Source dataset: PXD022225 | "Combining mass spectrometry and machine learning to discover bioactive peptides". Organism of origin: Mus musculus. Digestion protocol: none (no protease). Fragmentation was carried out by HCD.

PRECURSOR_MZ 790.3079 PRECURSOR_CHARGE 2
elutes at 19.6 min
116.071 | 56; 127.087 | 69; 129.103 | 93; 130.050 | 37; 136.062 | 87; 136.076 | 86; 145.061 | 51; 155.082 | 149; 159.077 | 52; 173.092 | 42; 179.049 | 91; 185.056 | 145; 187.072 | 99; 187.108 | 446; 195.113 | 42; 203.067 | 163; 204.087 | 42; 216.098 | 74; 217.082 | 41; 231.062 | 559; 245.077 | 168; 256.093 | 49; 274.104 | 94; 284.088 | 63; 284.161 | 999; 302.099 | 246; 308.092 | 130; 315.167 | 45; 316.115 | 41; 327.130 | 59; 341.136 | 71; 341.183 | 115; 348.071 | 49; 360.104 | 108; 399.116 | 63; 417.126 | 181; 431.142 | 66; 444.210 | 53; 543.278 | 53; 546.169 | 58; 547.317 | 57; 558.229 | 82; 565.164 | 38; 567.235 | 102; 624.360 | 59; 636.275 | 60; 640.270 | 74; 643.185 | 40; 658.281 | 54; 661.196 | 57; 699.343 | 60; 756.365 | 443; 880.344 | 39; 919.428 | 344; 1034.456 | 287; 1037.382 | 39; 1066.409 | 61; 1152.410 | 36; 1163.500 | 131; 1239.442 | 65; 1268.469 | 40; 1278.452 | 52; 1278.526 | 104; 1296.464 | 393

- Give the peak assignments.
  y2 at 187.11, y3 at 284.16, y4 at 341.18, y7 at 699.34, y8 at 756.37, y9 at 919.43, y10 at 1034.46, y11 at 1163.50, y12 at 1278.53, b2 at 231.06, b3 at 302.10, b4 at 417.13, b5 at 546.17, b6 at 661.20, b9 at 1037.38, b10 at 1152.41, b11 at 1239.44, b12 at 1296.46, b3-18 at 284.09, b4-18 at 399.12, b6-18 at 643.19, b12-18 at 1278.45, a2 at 203.07, a3 at 274.10, a12 at 1268.47, int(GP-28) at 127.09, int(SG) at 145.06, int(GP) at 155.08, int(DA-28) at 159.08, int(DA) at 187.07, int(PP) at 195.11, int(DE-28) at 217.08, int(DE) at 245.08, int(ADE) at 316.12, int(DED) at 360.10, int(DADE) at 431.14, Imm-Y at 136.08

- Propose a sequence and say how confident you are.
  DDADEDYGRDSGPPA
Estimated probability: 90%

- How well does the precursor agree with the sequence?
  Error -3.7 ppm vs. calculated m/z 790.3108.